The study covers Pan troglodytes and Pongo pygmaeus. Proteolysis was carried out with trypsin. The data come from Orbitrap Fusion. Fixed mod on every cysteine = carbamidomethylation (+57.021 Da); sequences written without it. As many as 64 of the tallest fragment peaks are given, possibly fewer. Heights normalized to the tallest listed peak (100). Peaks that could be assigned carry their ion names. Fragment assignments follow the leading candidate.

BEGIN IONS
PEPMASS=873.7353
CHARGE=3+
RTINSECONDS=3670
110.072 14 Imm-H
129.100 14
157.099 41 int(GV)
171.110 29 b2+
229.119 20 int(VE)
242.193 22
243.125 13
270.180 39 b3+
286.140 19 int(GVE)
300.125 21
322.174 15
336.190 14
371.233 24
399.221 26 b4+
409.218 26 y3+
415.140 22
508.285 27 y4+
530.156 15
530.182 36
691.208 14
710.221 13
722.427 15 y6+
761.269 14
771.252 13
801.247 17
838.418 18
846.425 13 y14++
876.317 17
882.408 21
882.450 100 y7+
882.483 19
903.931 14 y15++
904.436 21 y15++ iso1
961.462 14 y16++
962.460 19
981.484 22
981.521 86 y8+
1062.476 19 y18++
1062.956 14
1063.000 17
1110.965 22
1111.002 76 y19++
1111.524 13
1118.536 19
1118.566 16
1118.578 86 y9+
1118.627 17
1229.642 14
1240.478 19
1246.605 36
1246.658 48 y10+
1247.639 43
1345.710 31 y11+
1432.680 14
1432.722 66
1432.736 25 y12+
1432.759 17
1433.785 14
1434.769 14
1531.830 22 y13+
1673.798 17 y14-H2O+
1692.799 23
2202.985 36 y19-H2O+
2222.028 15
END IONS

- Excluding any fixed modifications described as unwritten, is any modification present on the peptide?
  No modification to report.

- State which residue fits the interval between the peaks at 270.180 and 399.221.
  Between the peaks lies a gap of 129.041, matching glutamate (E), for which the residue mass is 129.043.

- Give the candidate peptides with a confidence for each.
  LGVEPSDDDCVSVQHVCTIVSFR (99%)

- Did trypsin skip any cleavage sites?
  None.

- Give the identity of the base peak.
  m/z 882.450, ion y7+, the last 7 residues (CTIVSFR), charge 1+.

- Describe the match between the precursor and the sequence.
  Compared with the calculated m/z (873.7441), the error amounts to -10.1 ppm.